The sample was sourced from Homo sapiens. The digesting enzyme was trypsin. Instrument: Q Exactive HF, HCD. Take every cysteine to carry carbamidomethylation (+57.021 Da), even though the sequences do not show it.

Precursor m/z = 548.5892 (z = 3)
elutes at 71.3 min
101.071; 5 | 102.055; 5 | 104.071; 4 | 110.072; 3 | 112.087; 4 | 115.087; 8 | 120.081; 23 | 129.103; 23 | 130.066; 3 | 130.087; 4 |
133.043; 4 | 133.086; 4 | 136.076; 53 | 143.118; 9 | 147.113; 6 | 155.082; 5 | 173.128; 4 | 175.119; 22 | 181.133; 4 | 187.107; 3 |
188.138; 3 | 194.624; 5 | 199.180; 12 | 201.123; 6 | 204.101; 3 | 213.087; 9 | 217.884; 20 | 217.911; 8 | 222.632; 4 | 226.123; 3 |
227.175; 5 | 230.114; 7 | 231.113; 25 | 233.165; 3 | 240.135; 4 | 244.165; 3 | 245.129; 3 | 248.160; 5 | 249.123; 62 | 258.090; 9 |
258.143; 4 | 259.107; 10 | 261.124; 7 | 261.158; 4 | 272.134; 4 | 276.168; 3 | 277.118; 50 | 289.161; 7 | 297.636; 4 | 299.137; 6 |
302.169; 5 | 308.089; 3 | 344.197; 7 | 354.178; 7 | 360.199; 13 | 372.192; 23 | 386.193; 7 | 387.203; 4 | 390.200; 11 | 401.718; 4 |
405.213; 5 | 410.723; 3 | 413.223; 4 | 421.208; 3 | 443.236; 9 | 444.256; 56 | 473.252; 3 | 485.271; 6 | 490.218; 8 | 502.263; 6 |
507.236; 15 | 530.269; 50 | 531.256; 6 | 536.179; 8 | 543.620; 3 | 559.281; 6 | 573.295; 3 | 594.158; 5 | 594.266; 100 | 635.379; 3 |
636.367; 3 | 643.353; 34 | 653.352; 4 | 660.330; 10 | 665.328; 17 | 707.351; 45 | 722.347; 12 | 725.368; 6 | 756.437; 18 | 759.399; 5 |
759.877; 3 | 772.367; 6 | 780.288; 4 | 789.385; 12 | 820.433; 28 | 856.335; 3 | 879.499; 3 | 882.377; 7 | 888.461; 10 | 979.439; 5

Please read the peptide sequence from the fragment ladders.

A precursor at m/z 548.5892 with charge 3+ means a neutral mass of 1642.746 Da.

y series (read from the C-terminus; start 19.018, water plus a proton):
y1 175.119: +156.101 = R
y2 276.168: +101.049 = T
y4 444.256: +168.088 = possibly A + P (order not shown)
y5 559.281: +115.025 = D
y6 722.347: +163.066 = Y
y7 882.377: +160.030 = C(+57.02)
y8 979.439: +97.062 = P
Gap from the last y ion to MH+: 664.31 = a gap of unknown composition

Starting from a proton (1.007), the b series reads from the N-terminus:
b2 258.143: +257.136 = possibly A + W, or E + K, or R + T (order not shown)
b3 405.213: +147.070 = F
b4 502.263: +97.050 = P
b5 665.328: +163.065 = Y

Partial sequence: [257.136]FPYPCYD[168.088]TR.

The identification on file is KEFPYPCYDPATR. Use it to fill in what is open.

The gap of 257.136 is KE, calculated 257.138.
The gap of 168.088 is PA, calculated 168.090.
Its calculated mass is 1642.745 Da, and the precursor gives 1642.746.

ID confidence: 0.99
Interpreted peaks:
y1 175.12
y2 276.17
y4 444.26
y4^2+ 222.63
y5 559.28
y6 722.35
y7 882.38
y8 979.44
y8^2+ 490.22
b2 258.14
b3 405.21
b4 502.26
b5 665.33
b2-H2O 240.14
b3-H2O 387.20
int. PCYD 536.18
Imm-E 102.06
Imm-R-NH3 112.09
Imm-F 120.08
Imm-C(cam) 133.04
Imm-Y 136.08
Probable second peptide in the scan: EFLLSM(+15.99)ANR (2+, m/z 548.78): b2 277.12, y2 289.16, y3 360.20, b3 390.20, y4 507.24, y5 594.27, y6 707.35, y7 820.43